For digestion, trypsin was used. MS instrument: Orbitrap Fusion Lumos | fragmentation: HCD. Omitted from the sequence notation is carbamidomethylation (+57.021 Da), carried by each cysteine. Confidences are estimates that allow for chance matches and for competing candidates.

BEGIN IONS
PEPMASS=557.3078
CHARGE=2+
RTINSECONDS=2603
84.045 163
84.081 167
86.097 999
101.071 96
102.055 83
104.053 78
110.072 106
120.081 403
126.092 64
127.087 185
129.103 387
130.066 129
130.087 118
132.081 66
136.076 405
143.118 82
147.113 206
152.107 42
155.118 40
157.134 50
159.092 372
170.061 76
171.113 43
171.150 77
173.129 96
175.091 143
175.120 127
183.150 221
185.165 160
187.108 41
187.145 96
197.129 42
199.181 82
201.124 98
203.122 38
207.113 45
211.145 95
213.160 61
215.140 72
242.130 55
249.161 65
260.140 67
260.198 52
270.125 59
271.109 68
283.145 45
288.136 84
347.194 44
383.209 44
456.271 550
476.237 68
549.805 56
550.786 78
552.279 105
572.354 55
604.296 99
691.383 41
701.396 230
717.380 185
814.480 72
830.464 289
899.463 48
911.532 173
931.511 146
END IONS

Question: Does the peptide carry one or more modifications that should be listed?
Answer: No modification to report.

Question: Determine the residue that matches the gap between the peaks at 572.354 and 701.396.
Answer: Peak-to-peak difference 129.042; matches glutamate (E), residue mass 129.043.

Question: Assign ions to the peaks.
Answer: y1+ +R (175.12), y5+ (572.35), y6+ +E (701.40), y7+ +I (814.48), y8+ +P (911.53), y8++ (456.27), a2+ (175.09), imm. E-H2O (84.05), imm. L/I (86.10), imm. E (102.06), imm. M (104.05)

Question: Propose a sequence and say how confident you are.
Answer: AMPIENLVAR (prob. 99%)

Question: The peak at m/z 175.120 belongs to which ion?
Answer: Peak at m/z 175.120, assigned y1+: the last residue (R), charge 1+.